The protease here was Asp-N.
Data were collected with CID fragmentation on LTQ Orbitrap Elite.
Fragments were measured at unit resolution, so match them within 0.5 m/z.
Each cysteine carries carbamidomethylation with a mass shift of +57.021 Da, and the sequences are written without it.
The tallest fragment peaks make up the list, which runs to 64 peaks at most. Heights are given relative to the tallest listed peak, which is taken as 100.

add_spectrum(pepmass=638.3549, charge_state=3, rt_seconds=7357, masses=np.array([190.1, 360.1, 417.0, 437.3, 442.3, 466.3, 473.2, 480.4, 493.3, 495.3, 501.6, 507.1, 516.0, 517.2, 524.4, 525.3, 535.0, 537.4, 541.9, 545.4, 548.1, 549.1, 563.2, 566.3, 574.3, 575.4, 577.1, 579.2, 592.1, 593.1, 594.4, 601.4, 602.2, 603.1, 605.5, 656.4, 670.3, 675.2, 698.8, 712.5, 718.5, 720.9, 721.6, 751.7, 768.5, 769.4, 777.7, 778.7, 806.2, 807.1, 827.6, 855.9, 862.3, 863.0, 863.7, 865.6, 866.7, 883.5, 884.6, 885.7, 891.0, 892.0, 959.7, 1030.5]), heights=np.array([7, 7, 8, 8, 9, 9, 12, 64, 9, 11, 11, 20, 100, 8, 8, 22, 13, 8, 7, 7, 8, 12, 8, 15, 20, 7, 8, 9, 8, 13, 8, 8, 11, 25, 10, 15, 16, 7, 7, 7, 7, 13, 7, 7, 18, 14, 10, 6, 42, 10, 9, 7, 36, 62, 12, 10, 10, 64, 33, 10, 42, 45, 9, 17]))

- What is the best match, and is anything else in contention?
  DARFVELGAAPLVTLGLGN (99%)

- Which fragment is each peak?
  y2 190.1
y4 360.1
y5 473.2
b9(2+) 480.4
b10(2+) 516.0
y6 574.3
y6 M+1 575.4
y7-NH3 656.4
b13(2+) 670.3
b6 718.5
b14(2+) 720.9
b15-H2O(2+) or y8-H2O 768.5
b15(2+) 777.7
b16(2+) 806.2
b17(2+) 863.0
y9 883.5
y9 M+1 884.6
b18(2+) 891.0
b9 959.7
b10 1030.5

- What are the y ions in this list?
  y2, y4, y5, y6 and y9.